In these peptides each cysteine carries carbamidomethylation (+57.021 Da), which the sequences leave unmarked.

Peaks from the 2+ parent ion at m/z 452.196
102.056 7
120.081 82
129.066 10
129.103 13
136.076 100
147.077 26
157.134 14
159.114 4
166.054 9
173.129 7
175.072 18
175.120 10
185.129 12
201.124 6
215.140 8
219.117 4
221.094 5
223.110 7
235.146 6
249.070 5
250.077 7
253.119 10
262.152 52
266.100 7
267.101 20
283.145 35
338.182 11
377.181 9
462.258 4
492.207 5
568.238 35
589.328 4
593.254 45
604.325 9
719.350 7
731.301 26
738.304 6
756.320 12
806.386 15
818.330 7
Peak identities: {"y1 +R": 175.120, "y2 +S": 262.152, "y3 +D": 377.181, "y4 +D": 492.207, "y5 +T": 593.254, "y6 +Y": 756.320, "y6-H2O": 738.304, "a2": 283.145, "Imm-F": 120.081, "Imm-Y": 136.076}
Suggested sequence: FYTDDSR, probability 99%
Elemental formula: C39H54N10O15
Backbone bonds with an ion: 6 of 6
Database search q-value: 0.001
Protein: NTF2 domain-containing protein (AXG93_1593s1500, A0A176WNK1)
Neutral mass: 902.377 Da
Stretches of unproven order: none

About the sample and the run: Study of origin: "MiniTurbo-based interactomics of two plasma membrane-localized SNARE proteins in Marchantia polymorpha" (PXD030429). The sample was obtained from Marchantia polymorpha. The proteins underwent trypsin digestion. Run on Q Exactive, fragmented with HCD.